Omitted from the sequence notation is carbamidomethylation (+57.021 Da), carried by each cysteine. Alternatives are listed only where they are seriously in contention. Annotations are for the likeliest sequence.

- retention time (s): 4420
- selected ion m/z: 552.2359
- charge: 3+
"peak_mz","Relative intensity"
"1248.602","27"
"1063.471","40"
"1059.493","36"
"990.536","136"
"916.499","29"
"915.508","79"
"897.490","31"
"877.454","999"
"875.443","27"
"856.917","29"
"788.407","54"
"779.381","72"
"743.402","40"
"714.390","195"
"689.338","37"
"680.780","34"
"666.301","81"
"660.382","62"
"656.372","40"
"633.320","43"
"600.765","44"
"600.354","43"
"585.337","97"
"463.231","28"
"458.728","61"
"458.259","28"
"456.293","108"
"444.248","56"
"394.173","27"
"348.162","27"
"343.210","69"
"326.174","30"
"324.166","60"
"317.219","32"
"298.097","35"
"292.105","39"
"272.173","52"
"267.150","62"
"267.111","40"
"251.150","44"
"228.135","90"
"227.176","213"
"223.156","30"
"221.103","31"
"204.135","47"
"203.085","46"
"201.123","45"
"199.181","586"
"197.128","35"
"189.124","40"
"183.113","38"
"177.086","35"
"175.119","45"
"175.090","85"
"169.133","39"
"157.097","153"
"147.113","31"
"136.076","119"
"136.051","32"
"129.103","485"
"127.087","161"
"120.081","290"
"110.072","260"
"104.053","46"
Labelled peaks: 175.119 = y1 +R, 272.173 = y2 +P, 343.210 = y3 +A, 456.293 = y4 +I, 585.337 = y5 +E, 656.372 = y6 +A, 743.402 = y7 +S, 1063.471 = y9 +CC, 600.765 = y10 2+ +H, 680.780 = y11 2+ +C, 267.150 = a2, 110.072 = Imm-H, 120.081 = Imm-F
Interpretation: FFCHCCSAEIAPR (very high)
Formula: C70H103N21O20S3; Mass error: +0.5 ppm; Bond coverage: 10 of 12; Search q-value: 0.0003; Source protein: E3 ubiquitin-protein ligase RNF126 (RNF126, A0A1D5NZC4); Protein's organism: Gallus gallus; Precursor neutral mass: 1653.686 Da; Stretches of unproven order: none

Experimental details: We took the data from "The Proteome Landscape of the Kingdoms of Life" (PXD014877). Sample details: organism: Gallus gallus; fraction: high-pH fraction 7. Digestion protease: trypsin. MS instrument: Q Exactive | fragmentation: HCD.